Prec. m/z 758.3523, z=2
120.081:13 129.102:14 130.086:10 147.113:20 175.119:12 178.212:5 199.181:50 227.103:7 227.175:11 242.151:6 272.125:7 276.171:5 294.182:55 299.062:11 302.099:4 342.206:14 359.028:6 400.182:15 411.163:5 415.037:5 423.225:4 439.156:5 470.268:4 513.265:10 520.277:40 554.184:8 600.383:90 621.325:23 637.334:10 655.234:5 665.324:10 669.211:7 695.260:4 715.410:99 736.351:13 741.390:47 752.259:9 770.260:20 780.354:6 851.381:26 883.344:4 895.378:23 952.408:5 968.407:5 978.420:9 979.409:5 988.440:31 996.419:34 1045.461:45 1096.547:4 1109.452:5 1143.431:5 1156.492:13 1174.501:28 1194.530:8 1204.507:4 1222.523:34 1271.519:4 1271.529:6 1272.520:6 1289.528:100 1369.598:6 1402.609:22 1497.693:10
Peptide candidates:
1. LIDEGHDDTPEFK | confident
Modified residues: none | Mass error: +0.8 ppm | Matched intensity: 63% | Bond coverage: 12 of 12 | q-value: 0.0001 | Source protein: Spectrin beta chain (LOC113495669, A0A7E5VQ84) | Organism: Trichoplusia ni | Neutral mass: 1514.690 Da | Order not shown by the fragments: none
Ion assignments:
ion	m/z
imm F	120.081
y1-H2O	129.102
y1-NH3	130.086
y1	147.113
a2	199.181
internal PE	227.103
b2	227.175
y2-H2O	276.171
y2	294.182
internal DEG	302.099
b3	342.206
y3	423.225
internal DEGH	439.156
y4	520.277
y5	621.325
a6	637.334
b6	665.324
y6	736.351
b7	780.354
y7	851.381
b8	895.378
b9-H2O	978.420
y8	988.440
b9	996.419
y9	1045.461
y10-H2O	1156.492
y10	1174.501
a11	1194.530
b11-H2O	1204.507
b11	1222.523
y11-H2O	1271.519
y11-H2O isotope	1272.520
y11	1289.528
b12	1369.598
y12	1402.609

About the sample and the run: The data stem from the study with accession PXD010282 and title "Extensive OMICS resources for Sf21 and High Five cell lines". Species listed for the study: Spodoptera frugiperda and Trichoplusia ni. Sample conditions: strain: High Five; material: cells; extract: tryptic peptides, high pH reversed-phase prefractionated; method: MaxQuant Andromeda peak list, HCD FTMS. Proteolysis was carried out with trypsin. Processing: isotope clusters collapsed and converted to charge 1; other peaks left as measured.